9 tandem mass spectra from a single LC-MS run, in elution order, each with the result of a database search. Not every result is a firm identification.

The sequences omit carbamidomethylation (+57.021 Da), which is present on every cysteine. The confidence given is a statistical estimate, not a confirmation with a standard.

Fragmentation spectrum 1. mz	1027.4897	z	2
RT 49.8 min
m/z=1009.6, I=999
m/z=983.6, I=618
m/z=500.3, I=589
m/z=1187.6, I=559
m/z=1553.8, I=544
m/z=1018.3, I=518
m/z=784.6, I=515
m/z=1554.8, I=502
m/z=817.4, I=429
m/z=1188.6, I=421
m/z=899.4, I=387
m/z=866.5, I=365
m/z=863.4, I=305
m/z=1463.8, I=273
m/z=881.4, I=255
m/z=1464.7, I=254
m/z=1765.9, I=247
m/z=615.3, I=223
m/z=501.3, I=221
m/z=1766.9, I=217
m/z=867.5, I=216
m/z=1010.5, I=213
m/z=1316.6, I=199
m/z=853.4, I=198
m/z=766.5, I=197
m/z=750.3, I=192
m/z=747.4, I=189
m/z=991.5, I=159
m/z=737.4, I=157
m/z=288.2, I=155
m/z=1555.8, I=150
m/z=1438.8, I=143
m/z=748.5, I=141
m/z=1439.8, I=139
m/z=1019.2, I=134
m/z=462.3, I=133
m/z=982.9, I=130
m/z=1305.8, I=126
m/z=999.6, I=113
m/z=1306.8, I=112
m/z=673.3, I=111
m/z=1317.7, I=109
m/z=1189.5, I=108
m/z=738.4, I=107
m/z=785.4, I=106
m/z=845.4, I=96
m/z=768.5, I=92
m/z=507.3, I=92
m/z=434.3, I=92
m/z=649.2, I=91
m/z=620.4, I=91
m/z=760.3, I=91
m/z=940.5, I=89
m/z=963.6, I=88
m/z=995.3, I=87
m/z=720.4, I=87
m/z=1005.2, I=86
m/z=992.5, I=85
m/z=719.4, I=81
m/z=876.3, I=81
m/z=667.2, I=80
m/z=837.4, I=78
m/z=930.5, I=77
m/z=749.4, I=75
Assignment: FSNLKFEPAGMTDDPDIR isolated at M+1 - 99%
Protein: Vitamin B12-dependent ribonucleotide reductase (H641_01046, U1FF72); Location: 795-812; Order not shown by the fragments: F1-L4, A9-D13, P15-D16, I17-R18
Matched peaks: y4 = 500.3 | y11 = 1187.6 | b14 = 1553.8 | precursor-18(2+) = 1018.3 | b14 isotope = 1554.8 | y11 isotope = 1188.6 | b7 = 866.5 | y13 = 1463.8 | y13 isotope = 1464.7 | b16 = 1765.9 | y5 = 615.3 | y4 isotope = 501.3 | b16 isotope = 1766.9 | b7 isotope = 867.5 | y12 = 1316.6 | b6 = 737.4 | y2 = 288.2 | b13 = 1438.8 | b13 isotope = 1439.8 | b4 = 462.3 | b12-18 = 1305.8 | b12-18 isotope = 1306.8 | y12 isotope = 1317.7 | a4 = 434.3 | b8 = 963.6 | b6-17 = 720.4 | b6-18 = 719.4

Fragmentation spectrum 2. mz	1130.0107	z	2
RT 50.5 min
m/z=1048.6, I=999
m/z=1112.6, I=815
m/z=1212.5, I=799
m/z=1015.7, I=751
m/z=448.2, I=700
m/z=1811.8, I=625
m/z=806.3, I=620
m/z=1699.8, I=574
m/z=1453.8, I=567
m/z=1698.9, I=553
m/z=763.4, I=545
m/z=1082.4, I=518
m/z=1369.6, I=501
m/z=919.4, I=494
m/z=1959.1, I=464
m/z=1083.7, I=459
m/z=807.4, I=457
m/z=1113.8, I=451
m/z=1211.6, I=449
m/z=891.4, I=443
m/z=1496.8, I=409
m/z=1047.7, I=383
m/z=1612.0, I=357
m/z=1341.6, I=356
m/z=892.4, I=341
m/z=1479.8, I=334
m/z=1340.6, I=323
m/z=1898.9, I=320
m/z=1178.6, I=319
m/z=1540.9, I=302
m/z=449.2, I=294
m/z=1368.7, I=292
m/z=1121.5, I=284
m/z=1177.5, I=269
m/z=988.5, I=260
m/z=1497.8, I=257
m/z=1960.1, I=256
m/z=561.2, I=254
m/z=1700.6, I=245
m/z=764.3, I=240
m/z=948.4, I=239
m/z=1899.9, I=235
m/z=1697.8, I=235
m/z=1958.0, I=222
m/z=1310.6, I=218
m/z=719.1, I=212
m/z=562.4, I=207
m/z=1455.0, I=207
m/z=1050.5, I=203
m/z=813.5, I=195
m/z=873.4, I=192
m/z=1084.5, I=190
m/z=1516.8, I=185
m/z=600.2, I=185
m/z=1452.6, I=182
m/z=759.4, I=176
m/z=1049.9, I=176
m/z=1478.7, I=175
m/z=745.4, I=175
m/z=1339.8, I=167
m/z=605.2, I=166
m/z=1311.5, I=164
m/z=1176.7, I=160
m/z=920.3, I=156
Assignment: YHFISDQGVEYLSN(deam)EDADR - 80%; else YHFISDQGVEYLSNEDADR isolated at M+1 - 5%; else none of these - 15%
A deamidated peptide is hard to tell from a heavier isotope of the unmodified one.
Protein: Catalase (H641_01728, U1GMU8); Location: 215-233
Matched peaks (top candidate): y18(2+) = 1048.6 | y10 = 1212.5 | b3 = 448.2 | y16 = 1811.8 | y15 isotope = 1699.8 | y15 = 1698.9 | b6 = 763.4 | y17 = 1959.1 | y9 = 1083.7 | b7 = 891.4 | y13 = 1496.8 | b9 = 1047.7 | y14 = 1612.0 | b16 = 1898.9 | b3 isotope = 449.2 | y12 = 1368.7 | y13 isotope = 1497.8 | y17 isotope = 1960.1 | b4 = 561.2 | b6 isotope = 764.3 | b8 = 948.4 | b16 isotope = 1899.9 | b7-18 = 873.4 | b12 = 1452.6 | y13-18 = 1478.7 | b6-18 = 745.4 | b11 = 1339.8 | y5 = 605.2 | b10 = 1176.7

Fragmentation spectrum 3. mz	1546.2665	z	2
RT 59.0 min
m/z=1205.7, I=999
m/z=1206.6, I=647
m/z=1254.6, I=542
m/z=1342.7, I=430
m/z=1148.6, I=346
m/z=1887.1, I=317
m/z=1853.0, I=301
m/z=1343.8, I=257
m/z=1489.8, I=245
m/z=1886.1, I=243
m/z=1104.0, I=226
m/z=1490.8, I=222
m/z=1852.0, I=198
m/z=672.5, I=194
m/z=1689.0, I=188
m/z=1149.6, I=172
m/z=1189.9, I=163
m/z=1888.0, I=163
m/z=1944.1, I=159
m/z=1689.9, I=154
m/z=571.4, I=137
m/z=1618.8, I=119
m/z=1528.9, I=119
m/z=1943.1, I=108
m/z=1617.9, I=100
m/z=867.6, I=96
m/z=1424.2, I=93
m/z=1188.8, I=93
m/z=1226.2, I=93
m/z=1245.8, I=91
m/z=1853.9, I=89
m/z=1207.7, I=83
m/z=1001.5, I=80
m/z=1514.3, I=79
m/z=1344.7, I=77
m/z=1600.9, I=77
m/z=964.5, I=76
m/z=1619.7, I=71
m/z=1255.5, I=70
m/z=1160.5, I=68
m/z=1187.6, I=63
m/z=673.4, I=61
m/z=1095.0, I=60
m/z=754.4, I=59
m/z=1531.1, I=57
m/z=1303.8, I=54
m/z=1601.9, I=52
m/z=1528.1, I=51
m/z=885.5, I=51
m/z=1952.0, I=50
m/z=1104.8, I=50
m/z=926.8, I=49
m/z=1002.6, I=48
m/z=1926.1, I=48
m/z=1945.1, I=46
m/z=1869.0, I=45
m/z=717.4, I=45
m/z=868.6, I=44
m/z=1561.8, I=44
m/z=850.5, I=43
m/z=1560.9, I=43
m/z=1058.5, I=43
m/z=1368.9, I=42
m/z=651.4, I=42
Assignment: VQQIDTSIPTGVYAQ(deam)FHGPSYETPAEVR - 75%; else VQQIDTSIPTGVYAQFHGPSYETPAEVR isolated at M+1 - 15%
A deamidated peptide is hard to tell from a heavier isotope of the unmodified one.
Matched peaks (top candidate): y11 = 1205.7 | y11 isotope = 1206.6 | y23(2+) = 1254.6 | y12 = 1342.7 | y10 = 1148.6 | b17 = 1887.1 | y16 = 1853.0 | y12 isotope = 1343.8 | y13 = 1489.8 | y13 isotope = 1490.8 | y6 = 672.5 | y10 isotope = 1149.6 | b17 isotope = 1888.0 | b18 = 1944.1 | y5 = 571.4 | y14 = 1618.8 | b8-18 = 867.6 | y23-18(2+) = 1245.8 | y16 isotope = 1853.9 | y14-18 = 1600.9 | y14 isotope = 1619.7 | y11-18 = 1187.6 | y6 isotope = 673.4 | b7-18 = 754.4 | b8 = 885.5 | y17 = 1952.0 | b18-18 = 1926.1 | b18 isotope = 1945.1 | b17-18 = 1869.0 | y25(2+) = 1368.9

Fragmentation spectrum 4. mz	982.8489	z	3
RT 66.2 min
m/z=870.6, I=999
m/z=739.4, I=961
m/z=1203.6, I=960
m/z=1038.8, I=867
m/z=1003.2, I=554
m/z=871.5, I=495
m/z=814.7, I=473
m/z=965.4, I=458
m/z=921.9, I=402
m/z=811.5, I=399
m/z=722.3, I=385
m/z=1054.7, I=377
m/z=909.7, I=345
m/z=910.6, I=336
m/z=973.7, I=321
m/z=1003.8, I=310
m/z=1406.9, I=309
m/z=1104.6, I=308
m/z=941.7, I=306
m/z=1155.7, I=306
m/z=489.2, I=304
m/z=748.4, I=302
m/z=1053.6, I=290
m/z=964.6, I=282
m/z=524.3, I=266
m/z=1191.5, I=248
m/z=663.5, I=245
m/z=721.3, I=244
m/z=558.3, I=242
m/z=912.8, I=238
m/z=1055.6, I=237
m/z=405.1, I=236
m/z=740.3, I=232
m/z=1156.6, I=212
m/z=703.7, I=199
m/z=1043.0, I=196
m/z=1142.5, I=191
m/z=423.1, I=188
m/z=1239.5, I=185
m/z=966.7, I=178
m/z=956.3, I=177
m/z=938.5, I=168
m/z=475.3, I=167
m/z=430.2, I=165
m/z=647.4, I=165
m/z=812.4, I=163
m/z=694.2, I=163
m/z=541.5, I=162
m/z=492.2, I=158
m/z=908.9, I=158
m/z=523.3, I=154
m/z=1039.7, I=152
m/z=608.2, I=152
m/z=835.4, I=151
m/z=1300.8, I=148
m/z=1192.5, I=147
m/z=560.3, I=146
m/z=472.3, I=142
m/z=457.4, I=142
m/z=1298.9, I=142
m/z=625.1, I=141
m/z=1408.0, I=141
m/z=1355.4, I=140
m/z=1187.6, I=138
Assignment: VEQLADDVAYTLPSYDLLKPGSVPQ(deam)AR - 75%; else VEQLADDVAYTLPSYDLLKPGSVPQAR isolated at M+1 - 15%
A deamidated peptide is hard to tell from a heavier isotope of the unmodified one.
Matched peaks (top candidate): b8 = 870.6 | y22(2+) = 1203.6 | b8 isotope = 871.5 | y17(2+) = 921.9 | y18(2+) = 1003.8 | b10 = 1104.6 | b9 = 941.7 | y10 = 1053.6 | b5-17 = 524.3 | y23(2+) = 1239.5 | b17-18(2+) = 938.5 | b5 = 541.5 | b5-18 = 523.3 | y4 = 472.3 | b11-18 = 1187.6

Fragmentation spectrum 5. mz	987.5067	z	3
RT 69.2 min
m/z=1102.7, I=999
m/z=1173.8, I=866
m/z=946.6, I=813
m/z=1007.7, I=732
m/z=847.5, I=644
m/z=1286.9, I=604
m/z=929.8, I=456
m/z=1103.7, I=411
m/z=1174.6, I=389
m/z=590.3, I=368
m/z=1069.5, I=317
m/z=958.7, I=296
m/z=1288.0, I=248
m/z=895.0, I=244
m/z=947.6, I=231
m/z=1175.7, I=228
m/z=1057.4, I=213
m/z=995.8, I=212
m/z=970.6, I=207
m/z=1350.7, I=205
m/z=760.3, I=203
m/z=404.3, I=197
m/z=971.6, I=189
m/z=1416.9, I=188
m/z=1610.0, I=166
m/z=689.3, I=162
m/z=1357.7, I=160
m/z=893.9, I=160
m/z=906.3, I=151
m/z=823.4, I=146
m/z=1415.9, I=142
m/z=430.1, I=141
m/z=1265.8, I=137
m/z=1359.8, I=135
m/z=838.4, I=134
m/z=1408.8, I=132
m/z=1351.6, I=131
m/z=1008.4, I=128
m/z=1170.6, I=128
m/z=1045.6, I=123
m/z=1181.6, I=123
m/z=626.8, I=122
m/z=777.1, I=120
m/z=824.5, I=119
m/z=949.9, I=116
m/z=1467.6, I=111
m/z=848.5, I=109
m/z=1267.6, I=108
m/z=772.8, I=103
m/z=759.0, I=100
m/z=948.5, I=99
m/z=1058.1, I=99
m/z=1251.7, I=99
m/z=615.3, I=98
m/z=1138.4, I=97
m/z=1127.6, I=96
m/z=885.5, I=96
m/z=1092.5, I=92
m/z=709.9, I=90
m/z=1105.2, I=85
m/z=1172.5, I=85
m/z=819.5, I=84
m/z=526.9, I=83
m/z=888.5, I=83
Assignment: NEWGQAHFPLAVGHEIAGVVSAVGEGVTK isolated at M+1 - 80%; else N(deam)EWGQAHFPLAVGHEIAGVVSAVGEGVTK - 10%; else NEWGQ(deam)AHFPLAVGHEIAGVVSAVGEGVTK - 5%
A deamidated peptide is hard to tell from a heavier isotope of the unmodified one.
Protein: alcohol dehydrogenase (NADP(+)) (L860_04660, A0A9X5LUL4); Location: 51-79
Matched peaks (top candidate): y12 = 1102.7 | y13 = 1173.8 | y10 = 946.6 | b19(2+) = 1007.7 | y9 = 847.5 | y14 = 1286.9 | b17(2+) = 929.8 | y12 isotope = 1103.7 | y13 isotope = 1174.6 | y6 = 590.3 | y22(2+) = 1069.5 | y14 isotope = 1288.0 | y10 isotope = 947.6 | b20(2+) = 1057.4 | y21(2+) = 995.8 | b8 = 970.6 | b12 = 1350.7 | y4 = 404.3 | y17 = 1610.0 | b16(2+) = 893.9 | y27(3+) = 906.3 | b7 = 823.4 | y15 = 1415.9 | b3 = 430.1 | y26(2+) = 1265.8 | b12 isotope = 1351.6 | y11 = 1045.6 | y16(2+) = 777.1 | y9 isotope = 848.5 | b14(2+) = 772.8 | y23(3+) = 759.0 | b11 = 1251.7 | b5 = 615.3

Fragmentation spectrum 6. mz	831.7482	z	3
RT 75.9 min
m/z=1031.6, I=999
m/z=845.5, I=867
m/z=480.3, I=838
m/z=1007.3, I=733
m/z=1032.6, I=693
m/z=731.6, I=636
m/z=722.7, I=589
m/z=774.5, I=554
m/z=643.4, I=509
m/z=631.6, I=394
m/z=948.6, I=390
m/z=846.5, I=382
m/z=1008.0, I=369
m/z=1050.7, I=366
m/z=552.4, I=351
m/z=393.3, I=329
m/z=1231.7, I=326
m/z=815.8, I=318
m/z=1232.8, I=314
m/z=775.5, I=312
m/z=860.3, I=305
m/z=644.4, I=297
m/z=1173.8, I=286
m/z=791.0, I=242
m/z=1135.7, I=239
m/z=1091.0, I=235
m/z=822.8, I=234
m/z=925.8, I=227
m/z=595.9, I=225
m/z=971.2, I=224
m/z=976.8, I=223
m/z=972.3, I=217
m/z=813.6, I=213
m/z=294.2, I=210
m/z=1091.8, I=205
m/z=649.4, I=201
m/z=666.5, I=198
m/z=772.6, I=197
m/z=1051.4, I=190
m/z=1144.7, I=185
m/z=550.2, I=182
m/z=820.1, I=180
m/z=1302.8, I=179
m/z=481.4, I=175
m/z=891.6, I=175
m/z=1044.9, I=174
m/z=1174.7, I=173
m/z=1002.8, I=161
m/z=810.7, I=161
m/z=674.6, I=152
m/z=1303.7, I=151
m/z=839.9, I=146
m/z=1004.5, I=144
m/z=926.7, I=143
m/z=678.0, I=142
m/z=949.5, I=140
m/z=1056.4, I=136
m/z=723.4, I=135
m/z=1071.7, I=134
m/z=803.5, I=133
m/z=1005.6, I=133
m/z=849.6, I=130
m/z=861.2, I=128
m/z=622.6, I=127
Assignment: DHSVIPAEVNQASLWAMYSVFK isolated at M+1 - 90%; else DHSVIPAEVN(deam)QASLWAMYSVFK - 5%
A deamidated peptide is hard to tell from a heavier isotope of the unmodified one.
Order not shown by the fragments: D1-I5, A7-E8, N10-Q11
Matched peaks (top candidate): y8 = 1031.6 | y7 = 845.5 | y4 = 480.3 | b18(2+) = 1007.3 | y8 isotope = 1032.6 | b14(2+) = 731.6 | b14-18(2+) = 722.7 | y6 = 774.5 | y5 = 643.4 | b12(2+) = 631.6 | b9 = 948.6 | y7 isotope = 846.5 | b19(2+) = 1050.7 | b5 = 552.4 | y3 = 393.3 | y10 = 1231.7 | y10 isotope = 1232.8 | y6 isotope = 775.5 | b16(2+) = 860.3 | b21(2+) = 1173.8 | y14(2+) = 822.8 | b17(2+) = 925.8 | b11(2+) = 595.9 | y17(2+) = 971.2 | y14-18(2+) = 813.6 | y2 = 294.2 | b6 = 649.4 | y9 = 1144.7 | y11 = 1302.8 | y4 isotope = 481.4 | y11 isotope = 1303.7 | b9 isotope = 949.5 | b8 = 849.6

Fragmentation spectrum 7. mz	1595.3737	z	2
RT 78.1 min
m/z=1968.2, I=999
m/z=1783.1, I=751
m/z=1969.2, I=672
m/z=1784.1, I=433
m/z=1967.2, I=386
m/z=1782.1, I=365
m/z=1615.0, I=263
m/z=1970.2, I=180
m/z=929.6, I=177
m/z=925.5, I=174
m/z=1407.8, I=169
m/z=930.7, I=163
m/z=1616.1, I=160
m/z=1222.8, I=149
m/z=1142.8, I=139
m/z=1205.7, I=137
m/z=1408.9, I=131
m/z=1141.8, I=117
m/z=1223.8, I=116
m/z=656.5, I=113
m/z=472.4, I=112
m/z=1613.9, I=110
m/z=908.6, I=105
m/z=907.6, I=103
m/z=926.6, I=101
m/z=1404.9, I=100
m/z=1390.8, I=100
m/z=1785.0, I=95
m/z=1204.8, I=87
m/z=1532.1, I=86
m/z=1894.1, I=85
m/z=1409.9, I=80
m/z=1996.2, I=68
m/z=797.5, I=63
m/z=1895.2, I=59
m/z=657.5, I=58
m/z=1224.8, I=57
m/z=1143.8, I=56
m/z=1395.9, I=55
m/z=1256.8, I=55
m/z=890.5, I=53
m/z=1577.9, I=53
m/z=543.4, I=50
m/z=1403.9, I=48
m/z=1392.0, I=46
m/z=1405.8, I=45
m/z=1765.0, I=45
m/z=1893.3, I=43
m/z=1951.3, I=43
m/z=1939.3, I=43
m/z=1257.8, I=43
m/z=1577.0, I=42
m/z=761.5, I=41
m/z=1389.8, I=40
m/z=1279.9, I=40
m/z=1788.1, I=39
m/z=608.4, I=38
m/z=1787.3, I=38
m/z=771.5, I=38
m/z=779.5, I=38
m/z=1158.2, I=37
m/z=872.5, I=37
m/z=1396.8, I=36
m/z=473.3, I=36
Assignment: GAPVTTVGELPTVGQPAPIFDLVGTDLAPVTR isolated at M+1 - 85%; else GAPVTTVGELPTVGQ(deam)PAPIFDLVGTDLAPVTR - 5%
A deamidated peptide is hard to tell from a heavier isotope of the unmodified one.
Protein: Thiol peroxidase (tpx, A0A9X5LTQ6); Location: 8-39; Order not shown by the fragments: G1-L10, P11-V13, P16-A17, P18-I19, L22-V23, P29-R32
Matched peaks (top candidate): y19 = 1967.2 | y17 = 1782.1 | y9 = 929.6 | b10 = 925.5 | b15 = 1407.8 | b13 = 1222.8 | b13-17 = 1205.7 | b15 isotope = 1408.9 | y11 = 1141.8 | b13 isotope = 1223.8 | y6 = 656.5 | y4 = 472.4 | y15 = 1613.9 | b10-17 = 908.6 | b10-18 = 907.6 | b10 isotope = 926.6 | b15-17 = 1390.8 | b13-18 = 1204.8 | y6 isotope = 657.5 | y12 = 1256.8 | y5 = 543.4 | y13 = 1403.9 | b15-17 isotope = 1392.0 | y17-17 = 1765.0 | y12 isotope = 1257.8 | b15-18 = 1389.8 | b14 = 1279.9 | b7-18 = 608.4 | y7 = 771.5 | y8 = 872.5 | y4 isotope = 473.3

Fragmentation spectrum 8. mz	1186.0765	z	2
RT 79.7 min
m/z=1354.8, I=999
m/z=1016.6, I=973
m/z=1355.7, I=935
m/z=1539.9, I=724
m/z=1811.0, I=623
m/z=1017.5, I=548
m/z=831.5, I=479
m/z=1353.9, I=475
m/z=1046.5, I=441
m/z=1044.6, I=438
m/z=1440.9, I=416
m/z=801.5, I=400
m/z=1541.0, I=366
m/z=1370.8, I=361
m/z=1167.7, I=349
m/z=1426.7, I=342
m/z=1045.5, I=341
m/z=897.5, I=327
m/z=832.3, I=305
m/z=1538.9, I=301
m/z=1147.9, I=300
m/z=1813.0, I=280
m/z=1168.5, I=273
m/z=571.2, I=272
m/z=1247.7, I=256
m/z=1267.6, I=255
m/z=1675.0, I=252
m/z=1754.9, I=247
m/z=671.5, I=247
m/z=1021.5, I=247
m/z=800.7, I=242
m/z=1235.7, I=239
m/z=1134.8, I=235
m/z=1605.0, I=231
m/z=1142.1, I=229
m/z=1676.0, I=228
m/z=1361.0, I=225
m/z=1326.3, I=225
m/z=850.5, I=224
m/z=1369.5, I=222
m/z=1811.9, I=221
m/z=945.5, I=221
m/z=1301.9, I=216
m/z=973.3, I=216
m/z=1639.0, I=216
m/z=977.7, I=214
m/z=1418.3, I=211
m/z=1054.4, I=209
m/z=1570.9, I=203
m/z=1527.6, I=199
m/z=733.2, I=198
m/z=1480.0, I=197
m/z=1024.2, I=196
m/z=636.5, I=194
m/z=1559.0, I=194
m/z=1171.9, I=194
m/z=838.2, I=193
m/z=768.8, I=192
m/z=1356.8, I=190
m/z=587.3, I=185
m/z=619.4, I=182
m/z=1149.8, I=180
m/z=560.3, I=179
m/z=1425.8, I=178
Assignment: DPYALGDVN(deam)APLVMIEYADFR isolated at M+1 - 45%; else none of these - 55%
Matched peaks: y13 = 1539.9 | y16 = 1811.0 | b8 = 831.5 | y11 = 1353.9 | y8 = 1044.6 | y13 isotope = 1541.0 | y8 isotope = 1045.5 | b8 isotope = 832.3 | y5 = 671.5 | y16 isotope = 1811.9 | y14 = 1639.0 | b15 = 1570.9 | b5 = 560.3

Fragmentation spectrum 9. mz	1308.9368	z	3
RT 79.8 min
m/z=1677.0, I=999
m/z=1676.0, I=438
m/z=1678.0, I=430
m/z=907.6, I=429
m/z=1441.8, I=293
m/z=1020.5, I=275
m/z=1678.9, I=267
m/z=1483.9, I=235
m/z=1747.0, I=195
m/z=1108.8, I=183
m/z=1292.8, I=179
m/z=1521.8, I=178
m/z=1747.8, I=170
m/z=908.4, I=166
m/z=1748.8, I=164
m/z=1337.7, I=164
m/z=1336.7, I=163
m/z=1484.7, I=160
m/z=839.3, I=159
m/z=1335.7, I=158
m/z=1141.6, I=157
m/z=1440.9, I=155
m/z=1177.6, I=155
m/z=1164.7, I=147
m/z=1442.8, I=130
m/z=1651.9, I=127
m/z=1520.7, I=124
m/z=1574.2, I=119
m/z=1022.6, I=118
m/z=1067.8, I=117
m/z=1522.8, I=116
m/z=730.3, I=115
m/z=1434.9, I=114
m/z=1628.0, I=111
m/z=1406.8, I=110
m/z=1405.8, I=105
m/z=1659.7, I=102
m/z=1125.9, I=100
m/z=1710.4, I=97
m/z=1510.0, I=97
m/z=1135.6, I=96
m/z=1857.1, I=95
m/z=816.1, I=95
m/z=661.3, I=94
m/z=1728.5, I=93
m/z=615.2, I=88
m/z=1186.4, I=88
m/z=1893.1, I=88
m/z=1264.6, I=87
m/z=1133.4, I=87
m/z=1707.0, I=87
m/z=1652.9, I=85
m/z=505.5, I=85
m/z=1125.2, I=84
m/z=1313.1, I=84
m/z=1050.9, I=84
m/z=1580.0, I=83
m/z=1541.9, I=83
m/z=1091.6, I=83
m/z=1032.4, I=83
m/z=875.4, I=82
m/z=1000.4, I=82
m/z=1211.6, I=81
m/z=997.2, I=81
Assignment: RGSGEGADAVNYETIMYEAYAPGSVAMLIECLTDNR isolated at M+1 - 85%; else RGSGEGADAVN(deam)YETIMYEAYAPGSVAMLIECLTDNR - 5%
A deamidated peptide is hard to tell from a heavier isotope of the unmodified one.
Protein: Probable transcriptional regulatory protein H641_01718 (H641_01718, U1F296); Location: 72-107; Order not shown by the fragments: R1-D8, A9-Y12, E13-I15, Y17-Y20, P22-G23, M27-L28, E30-L32, T33-R36
Matched peaks (top candidate): y15 = 1676.0 | y7 = 907.6 | y8 = 1020.5 | y16 = 1747.0 | y13 = 1521.8 | y16 isotope = 1747.8 | y7 isotope = 908.4 | y11 isotope = 1336.7 | y11 = 1335.7 | b12 = 1177.6 | b22-18(2+) = 1164.7 | b16 = 1651.9 | b15 = 1520.7 | y13 isotope = 1522.8 | b8 = 730.3 | y12 = 1434.9 | b32(2+) or y31-18(2+) = 1710.4 | y10 = 1264.6 | b16 isotope = 1652.9 | y4 = 505.5 | b21(2+) = 1125.2

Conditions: Taxonomy: Cutibacterium granulosum DSM 20700. The sample was digested using trypsin. The instrument was Orbitrap Fusion Lumos, and the fragmentation method was CID. Fragments were measured at unit resolution, so match them within 0.5 m/z.